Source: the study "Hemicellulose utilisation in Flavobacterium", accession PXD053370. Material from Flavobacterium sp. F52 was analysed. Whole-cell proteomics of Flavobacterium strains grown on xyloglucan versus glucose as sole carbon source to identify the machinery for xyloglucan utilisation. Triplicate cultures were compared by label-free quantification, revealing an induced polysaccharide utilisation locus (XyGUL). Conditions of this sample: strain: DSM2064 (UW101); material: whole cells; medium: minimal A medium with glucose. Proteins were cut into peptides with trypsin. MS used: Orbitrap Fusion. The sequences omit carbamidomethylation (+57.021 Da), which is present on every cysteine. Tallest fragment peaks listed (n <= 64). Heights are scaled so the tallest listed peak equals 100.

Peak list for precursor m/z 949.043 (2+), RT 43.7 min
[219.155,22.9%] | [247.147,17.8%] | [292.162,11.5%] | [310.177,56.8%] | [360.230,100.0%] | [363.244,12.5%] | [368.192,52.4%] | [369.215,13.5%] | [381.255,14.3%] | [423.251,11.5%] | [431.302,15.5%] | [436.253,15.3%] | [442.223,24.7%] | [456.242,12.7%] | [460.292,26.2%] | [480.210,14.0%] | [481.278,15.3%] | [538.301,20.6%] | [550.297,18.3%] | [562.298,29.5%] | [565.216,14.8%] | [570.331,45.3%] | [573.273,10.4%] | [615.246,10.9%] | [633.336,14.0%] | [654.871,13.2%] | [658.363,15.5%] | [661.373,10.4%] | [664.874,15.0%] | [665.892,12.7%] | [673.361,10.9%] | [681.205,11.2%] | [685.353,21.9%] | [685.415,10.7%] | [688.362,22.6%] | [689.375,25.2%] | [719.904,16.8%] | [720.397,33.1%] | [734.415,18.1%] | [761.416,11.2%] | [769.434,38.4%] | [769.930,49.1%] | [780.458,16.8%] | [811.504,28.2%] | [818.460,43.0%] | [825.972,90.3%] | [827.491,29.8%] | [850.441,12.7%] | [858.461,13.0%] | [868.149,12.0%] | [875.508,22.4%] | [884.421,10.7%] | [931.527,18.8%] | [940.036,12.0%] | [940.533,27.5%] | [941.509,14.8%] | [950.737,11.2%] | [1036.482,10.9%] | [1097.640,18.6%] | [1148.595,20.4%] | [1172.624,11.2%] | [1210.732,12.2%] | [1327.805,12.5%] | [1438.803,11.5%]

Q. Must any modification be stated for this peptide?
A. No modification to report.

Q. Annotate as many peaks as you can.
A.
310.18,y2
570.33,y4
811.50,y6
1438.80,y12
719.90,y12++
769.43,y13++
825.97,y14++
875.51,y15++
247.15,b2
360.23,b3
688.36,b6
858.46,b8
940.04,precursor-H2O++
940.53,precursor-NH3++
769.93,y13++ 13C

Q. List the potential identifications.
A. FVLVNDLGLDKIFIYK
Probability correct: 0.99

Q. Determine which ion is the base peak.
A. m/z: 360.230 | Ion: b3 | Description: the first 3 residues (FVL), charge 1+

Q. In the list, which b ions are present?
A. b2, b3, b6 and b8.